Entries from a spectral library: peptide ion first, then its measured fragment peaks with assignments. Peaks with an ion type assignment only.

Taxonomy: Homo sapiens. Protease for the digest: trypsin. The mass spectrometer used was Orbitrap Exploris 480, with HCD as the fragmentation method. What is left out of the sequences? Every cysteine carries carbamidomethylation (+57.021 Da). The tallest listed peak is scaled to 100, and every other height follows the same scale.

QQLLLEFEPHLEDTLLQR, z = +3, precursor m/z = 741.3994
611.333,"100" [y10(2+)]
1221.659,"89" [y10]
353.182,"68" [b3-17]
987.547,"62" [y8]
874.463,"53" [y7]
870.452,"42" [y14(2+)]
240.098,"38" [b2-17]
120.081,"37" [imm. F]
235.120,"29" [int. PH]
735.396,"29" [p-18(3+)]
562.806,"28" [y9(2+)]
813.909,"27" [y13(2+)]
630.394,"26" [y5]
257.125,"26" [b2]
239.114,"23" [b2-18]
175.119,"22" [y1]
1124.607,"21" [y9]
749.389,"21" [y12(2+)]
199.181,"21" [int. LL-28]
745.420,"20" [y6]
243.134,"18" [int. LE]
466.264,"17" [b4-17]
277.119,"16" [int. EF]
227.176,"16" [int. LL]
926.992,"16" [y15(2+)]
804.905,"15" [y13-18(2+)]
215.139,"14" [int. TL]
249.124,"14" [int. EF-28]
609.319,"13" [b10-18(2+)]
370.209,"13" [b3]
352.199,"12" [b3-18]
707.409,"12" [b6-18]
1350.708,"11" [y11]
390.203,"10" [int. LEF]
207.124,"10" [int. PH-28]
465.282,"10" [b4-18]
666.850,"9" [y11-18(2+)]
1498.766,"9" [y12+i]
242.150,"8" [int. QL]
356.217,"8" [int. LLE]
1497.770,"8" [y12]
854.485,"8" [b7-18]
Conf.: very high

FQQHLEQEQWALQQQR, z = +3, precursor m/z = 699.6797
743.416,"100" [y6]
159.092,"84" [imm. W]
929.495,"72" [y7]
120.081,"65" [imm. F]
559.295,"54" [y4]
175.119,"37" [y1]
1040.481,"33" [b8]
1168.537,"32" [b9]
654.336,"30" [b5]
431.236,"29" [y3]
783.378,"24" [b6]
911.432,"23" [b7]
214.155,"18" [int. LQ-28]
242.150,"15" [int. LQ]
542.269,"14" [y4-17]
1057.551,"14" [y8]
276.135,"13" [b2]
303.177,"13" [y2]
258.124,"10" [b2-18]
520.746,"9" [b8(2+)]
258.108,"9" [int. EQ]
240.098,"9" [int. EQ-18]
726.392,"9" [y6-17]
Conf.: very high

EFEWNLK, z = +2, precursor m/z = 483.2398
120.081,"100" [imm. F]
560.320,"49" [y4]
159.092,"44" [imm. W]
689.362,"41" [y5]
249.124,"34" [a2]
147.113,"32" [y1]
374.240,"29" [y3]
129.102,"28" [y1-18]
671.352,"24" [y5-18]
260.197,"24" [y2]
130.087,"18" [y1-17]
412.162,"15" [int. EWN-18]
259.108,"14" [b2-18]
357.213,"11" [y3-17]
430.173,"11" [int. EWN]
543.291,"5" [y4-17]
277.118,"5" [b2]
Conf.: very high